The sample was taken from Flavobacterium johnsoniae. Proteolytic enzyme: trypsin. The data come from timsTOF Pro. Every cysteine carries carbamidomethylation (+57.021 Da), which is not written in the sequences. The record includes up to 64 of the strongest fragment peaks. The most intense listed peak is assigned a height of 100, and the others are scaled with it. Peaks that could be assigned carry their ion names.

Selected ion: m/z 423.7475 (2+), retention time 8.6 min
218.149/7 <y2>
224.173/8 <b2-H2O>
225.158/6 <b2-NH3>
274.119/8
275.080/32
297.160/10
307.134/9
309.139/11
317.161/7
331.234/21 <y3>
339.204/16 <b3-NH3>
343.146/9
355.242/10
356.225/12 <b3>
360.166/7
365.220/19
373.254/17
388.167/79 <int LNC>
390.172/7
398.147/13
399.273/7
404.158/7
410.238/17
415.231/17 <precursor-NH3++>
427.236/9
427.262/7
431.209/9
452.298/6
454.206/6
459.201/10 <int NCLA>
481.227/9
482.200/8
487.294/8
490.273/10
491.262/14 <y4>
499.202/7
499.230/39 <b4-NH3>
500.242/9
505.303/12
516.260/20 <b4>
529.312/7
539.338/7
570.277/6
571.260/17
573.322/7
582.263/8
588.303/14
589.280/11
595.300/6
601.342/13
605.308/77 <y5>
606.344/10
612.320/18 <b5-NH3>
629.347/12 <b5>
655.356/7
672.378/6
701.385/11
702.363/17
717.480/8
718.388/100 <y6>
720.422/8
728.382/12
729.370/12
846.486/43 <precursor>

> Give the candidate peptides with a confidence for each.
* KLNCLAK: 0.99

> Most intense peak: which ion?
At m/z 718.388: y6, corresponding to the last 6 residues (LNCLAK), charge 1+.

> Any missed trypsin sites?
1, namely after K1.

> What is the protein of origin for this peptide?
Lipoprotein (Fjoh_4478, A5FBE8), residues 52 to 58.

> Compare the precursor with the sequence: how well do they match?
From the calculated m/z, 423.7469, an error of +1.3 ppm follows.